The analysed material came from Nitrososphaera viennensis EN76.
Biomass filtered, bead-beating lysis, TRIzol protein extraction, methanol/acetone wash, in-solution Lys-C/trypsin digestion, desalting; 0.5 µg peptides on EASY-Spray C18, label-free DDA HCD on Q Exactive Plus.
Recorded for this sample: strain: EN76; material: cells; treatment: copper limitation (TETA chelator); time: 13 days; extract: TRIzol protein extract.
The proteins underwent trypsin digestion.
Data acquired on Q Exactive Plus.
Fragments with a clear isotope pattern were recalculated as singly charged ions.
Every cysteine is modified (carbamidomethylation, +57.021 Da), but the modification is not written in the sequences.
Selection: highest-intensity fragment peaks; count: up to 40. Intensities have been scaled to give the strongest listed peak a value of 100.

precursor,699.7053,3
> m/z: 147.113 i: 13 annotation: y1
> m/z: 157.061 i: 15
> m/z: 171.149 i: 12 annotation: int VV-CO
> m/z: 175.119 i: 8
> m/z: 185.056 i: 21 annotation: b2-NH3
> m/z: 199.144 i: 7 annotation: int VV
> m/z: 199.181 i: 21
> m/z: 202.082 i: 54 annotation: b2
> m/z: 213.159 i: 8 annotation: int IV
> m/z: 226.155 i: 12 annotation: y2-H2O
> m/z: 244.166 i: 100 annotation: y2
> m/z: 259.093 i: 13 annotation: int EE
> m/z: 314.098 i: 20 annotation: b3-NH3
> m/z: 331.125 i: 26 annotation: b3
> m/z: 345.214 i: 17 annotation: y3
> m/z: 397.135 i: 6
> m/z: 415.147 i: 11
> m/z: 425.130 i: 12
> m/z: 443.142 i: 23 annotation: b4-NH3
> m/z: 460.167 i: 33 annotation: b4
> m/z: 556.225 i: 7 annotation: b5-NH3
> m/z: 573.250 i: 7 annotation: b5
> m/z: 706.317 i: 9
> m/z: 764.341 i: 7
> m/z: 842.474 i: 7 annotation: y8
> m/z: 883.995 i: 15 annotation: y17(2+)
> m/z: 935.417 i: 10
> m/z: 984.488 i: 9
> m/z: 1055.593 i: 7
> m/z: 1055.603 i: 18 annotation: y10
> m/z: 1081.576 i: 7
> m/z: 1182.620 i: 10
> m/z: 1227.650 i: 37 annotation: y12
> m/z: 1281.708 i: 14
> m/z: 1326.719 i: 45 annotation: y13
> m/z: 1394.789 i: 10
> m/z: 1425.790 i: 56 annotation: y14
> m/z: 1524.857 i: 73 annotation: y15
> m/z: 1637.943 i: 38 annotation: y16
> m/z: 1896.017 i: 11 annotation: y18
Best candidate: SNEEIVVVGDGRPMGIVTPK, high, 99%
Mods: none | Explained intensity: 81% | Protein match: Putative inosine-5'-monophosphate dehydrogenase (NVIE_023640, A0A060HJ75) | Protein's organism: Nitrososphaera viennensis | Residues the ladder does not order: S1-N2, G9-D10, G11-R12, P13-V17